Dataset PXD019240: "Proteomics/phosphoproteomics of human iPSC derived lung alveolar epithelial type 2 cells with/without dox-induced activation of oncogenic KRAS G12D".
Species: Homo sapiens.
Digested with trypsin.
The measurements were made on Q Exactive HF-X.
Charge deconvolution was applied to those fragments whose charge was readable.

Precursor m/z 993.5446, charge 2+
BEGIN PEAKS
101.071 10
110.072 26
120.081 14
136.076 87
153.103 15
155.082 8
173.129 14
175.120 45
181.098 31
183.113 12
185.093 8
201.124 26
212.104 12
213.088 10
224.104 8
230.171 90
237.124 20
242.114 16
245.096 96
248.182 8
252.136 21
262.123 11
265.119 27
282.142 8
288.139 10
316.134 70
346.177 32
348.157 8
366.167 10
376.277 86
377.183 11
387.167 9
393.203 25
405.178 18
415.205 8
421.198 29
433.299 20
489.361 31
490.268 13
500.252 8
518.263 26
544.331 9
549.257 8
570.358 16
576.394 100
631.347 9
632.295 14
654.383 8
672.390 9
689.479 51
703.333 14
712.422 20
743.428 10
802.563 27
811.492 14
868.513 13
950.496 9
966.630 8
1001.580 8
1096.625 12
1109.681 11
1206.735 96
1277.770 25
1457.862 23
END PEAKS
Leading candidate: VTYTPM[+15.9949]APGSYLISIK[+229.1629] [0.99]
Mods: oxidation on M6 and a TMT 6/10/11-plex tag on K16
Chemical formula: C89[13C]4H149N18[15N]O26S
Error: +0.0 ppm
Matched intensity: 57%
Bond coverage: 9 of 15
From protein: Filamin-A (FLNA, P21333)
Ion assignments: immonium Y at 136.08; a(2) at 173.13; b(2)-H2O at 183.11; b(2) at 201.12; internal-PGS-H2O at 224.10; tag ion at 230.17; internal-PGS at 242.11; internal-PM[+15.9949]A at 316.13; b(3)-H2O at 346.18; internal-TYT-H2O at 348.16; internal-TYT at 366.17; y(1) at 376.28; internal-PGSY at 405.18; y(2) at 489.36; internal-PGSYL at 518.26; y(3) at 576.39; internal-PGSYLI at 631.35; y(4) at 689.48; y(5) at 802.56; y(8) at 1109.68; y(9) at 1206.74; y(10) at 1277.77; y(12)-CH4SO at 1457.86